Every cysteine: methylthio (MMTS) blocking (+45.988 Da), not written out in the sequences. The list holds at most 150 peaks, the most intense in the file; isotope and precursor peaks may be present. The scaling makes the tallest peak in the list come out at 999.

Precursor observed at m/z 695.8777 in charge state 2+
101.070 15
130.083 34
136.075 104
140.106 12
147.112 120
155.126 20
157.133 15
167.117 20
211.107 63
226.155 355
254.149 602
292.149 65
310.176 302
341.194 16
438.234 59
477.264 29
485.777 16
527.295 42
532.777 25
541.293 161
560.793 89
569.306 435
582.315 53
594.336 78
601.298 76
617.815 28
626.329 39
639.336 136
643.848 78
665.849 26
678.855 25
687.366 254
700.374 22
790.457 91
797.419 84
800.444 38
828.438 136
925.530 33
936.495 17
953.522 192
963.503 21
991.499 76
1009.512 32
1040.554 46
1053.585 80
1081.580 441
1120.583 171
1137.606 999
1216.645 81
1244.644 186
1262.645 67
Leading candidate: [Delta:H(2)C(2)]-LNPSRPVYQYK
Chance of being right: 0.75
Other possibilities: another sequence or form (0.25)
Assignments: 101.070: imm. Q; 136.075: imm. Y; 140.106: b1; 147.112: y1; 226.155: a2; 254.149: b2; 310.176: y2; 341.194: internal PSR; 438.234: b4; 477.264: b8²⁺; 532.777: b9-NH3²⁺; 541.293: b9²⁺; 560.793: y9-NH3²⁺; 569.306: y9²⁺; 594.336: b5; 601.298: y4; 617.815: y10-NH3²⁺; 626.329: y10²⁺; 687.366: parent-NH3²⁺; 700.374: internal PSRPVY; 790.457: b7; 797.419: y6; 925.530: a8; 936.495: b8-NH3; 953.522: b8; 1040.554: y8; 1053.585: a9; 1081.580: b9; 1120.583: y9-NH3; 1137.606: y9; 1216.645: a10; 1244.644: b10

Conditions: Enzyme: trypsin. The data come from LTQ Orbitrap Elite.